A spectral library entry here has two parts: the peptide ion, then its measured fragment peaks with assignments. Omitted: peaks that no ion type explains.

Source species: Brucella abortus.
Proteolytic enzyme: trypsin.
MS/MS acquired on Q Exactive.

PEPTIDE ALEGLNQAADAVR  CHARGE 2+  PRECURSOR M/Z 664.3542
157.132 72 a2
175.119 24 y1
185.129 47 b2
187.072 7 internal-EG
274.188 6 y2
282.146 7 internal-LEG-18
300.155 15 internal-LEG
345.225 36 y3
371.193 20 b4
460.253 17 y4
531.290 39 y5
602.327 56 y6
712.377 3 y7-18
713.363 11 y7-17
730.384 36 y7
827.402 17 y8-17
844.429 100 y8
957.515 21 y9
997.508 7 y10-17
1014.533 76 y10
1125.574 10 y11-18
1126.553 11 y11-17
1143.577 47 y11
Confidence: 99%

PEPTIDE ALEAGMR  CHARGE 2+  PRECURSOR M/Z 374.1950
158.093 17 y1-17
175.119 59 y1
185.129 22 b2
306.160 81 y2
363.181 25 y3
365.188 35 prec-18^2
434.218 53 y4
563.262 100 y5
Confidence: 99%

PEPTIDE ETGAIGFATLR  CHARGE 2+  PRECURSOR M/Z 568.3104
120.081 1 immonium F
159.077 3 internal-TG
175.120 9 y1
203.103 5 a2
213.087 7 b2-18
215.139 1 internal-TL
230.114 6 internal-TGA
231.097 3 b2
270.109 11 b3-18
271.175 3 y2-17
331.161 3 a4
341.145 18 b4-18
359.157 5 b4
372.226 2 y3-17
377.181 3 internal-GFAT
389.252 5 y3
454.230 3 b5-18
460.290 13 y4
511.250 2 b6-18
607.358 13 y5
647.352 3 y6-17
664.379 100 y6
777.464 35 y7
848.498 7 y8
905.524 27 y9
Confidence: 99%

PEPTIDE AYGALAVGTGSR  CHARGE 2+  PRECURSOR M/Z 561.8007
136.076 62 immonium Y
157.133 3 internal-AL-28
175.119 7 y1
185.129 5 internal-AL
207.113 68 a2
221.092 9 internal-YG
235.109 27 b2
242.151 9 internal-GAL
256.166 2 internal-ALA
292.130 68 b3
313.187 13 internal-GALA
319.173 5 y3
335.172 12 a4
363.166 21 b4
420.220 8 y4
448.259 7 a5
460.217 6 y5-17
476.251 5 b5
477.243 64 y5
576.315 58 y6
647.349 100 y7
760.433 65 y8
831.465 14 y9
888.492 98 y10
Confidence: 99%

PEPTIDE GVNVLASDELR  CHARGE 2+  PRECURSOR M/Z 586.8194
129.103 24 a2
157.098 20 b2
175.120 9 y1
186.124 27 internal-VN-28
214.119 12 internal-VN
271.143 54 b3
288.203 18 y2
327.204 2 internal-NVL
342.215 13 a4
370.210 12 b4
417.245 18 y3
483.291 2 b5
532.272 3 y4
619.306 25 y5
690.342 74 y6
803.427 100 y7
902.494 18 y8
999.515 2 y9-17
1016.538 17 y9
Confidence: 99%